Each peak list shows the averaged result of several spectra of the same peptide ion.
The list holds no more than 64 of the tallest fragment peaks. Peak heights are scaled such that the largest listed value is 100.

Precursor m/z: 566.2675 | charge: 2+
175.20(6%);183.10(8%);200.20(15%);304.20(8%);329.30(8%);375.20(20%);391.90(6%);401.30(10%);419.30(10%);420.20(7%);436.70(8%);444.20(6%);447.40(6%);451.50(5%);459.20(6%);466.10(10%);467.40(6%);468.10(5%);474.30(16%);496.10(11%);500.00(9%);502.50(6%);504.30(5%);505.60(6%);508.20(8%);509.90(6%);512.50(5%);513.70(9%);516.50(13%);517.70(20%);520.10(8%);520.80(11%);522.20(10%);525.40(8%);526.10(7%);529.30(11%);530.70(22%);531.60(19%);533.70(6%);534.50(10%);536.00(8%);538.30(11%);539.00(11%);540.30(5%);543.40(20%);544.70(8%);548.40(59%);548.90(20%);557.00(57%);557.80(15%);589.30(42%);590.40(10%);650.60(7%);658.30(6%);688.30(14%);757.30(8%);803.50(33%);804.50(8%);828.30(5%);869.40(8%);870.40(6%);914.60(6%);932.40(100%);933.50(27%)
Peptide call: AQEDVDVAER (99%)
Monoisotopic mass: 1130.5204 Da | Protein: Sensitive to high expression protein 9 homolog, mitochondrial (she9, Q9P6N3) | Location: 124-133 | Taxon: Schizosaccharomyces pombe
Peak labels: y1 at 175.20, y2 at 304.20, y3 at 375.20, y4 at 474.30, y5 at 589.30, y6 at 688.30, y7 at 803.50, y8 at 932.40, y9^2 at 530.70, b2 at 200.20, b3 at 329.30, b4 at 444.20, b5 at 543.40, b6 at 658.30, b7 at 757.30, b8 at 828.30, b2-NH3 at 183.10, b5-NH3 at 526.10, precursor-H2O^2 at 557.00, y5+i at 590.40, y7+i at 804.50, y8+i at 933.50

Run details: In terms of species, the sample is from Schizosaccharomyces pombe. Which fragmentation method? CID. Low-resolution MS/MS; allow 0.5 m/z on fragment masses.